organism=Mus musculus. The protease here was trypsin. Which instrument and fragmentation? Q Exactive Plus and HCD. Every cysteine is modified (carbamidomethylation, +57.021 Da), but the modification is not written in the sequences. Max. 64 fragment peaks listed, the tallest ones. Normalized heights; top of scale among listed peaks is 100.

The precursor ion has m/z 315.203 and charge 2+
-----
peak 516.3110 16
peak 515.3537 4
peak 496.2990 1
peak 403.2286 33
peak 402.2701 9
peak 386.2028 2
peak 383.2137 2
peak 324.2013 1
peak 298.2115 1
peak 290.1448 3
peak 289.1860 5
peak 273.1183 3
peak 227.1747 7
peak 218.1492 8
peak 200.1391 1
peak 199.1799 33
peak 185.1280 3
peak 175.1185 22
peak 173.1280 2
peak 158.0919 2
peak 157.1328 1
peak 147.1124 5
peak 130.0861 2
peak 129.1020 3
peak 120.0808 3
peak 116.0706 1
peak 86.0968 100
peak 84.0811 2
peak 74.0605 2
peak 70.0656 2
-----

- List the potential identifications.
  ILAAGGK
Confidence in the match: 0.95

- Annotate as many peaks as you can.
  86.0968 = L/I immonium | 403.2286 = y5 | 199.1799 = a2 | 516.3110 = y6 | 227.1747 = b2 | 147.1124 = y1 | 129.1020 = y1-H2O | 185.1280 = int LA | 84.0811 = K-NH3 immonium | 130.0861 = y1-NH3 | 386.2028 = y5-NH3 | 298.2115 = b3 | 157.1328 = int LA-CO

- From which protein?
  TBC1 domain family member 31 (Tbc1d31, Q6NXY1), residues 228 to 234.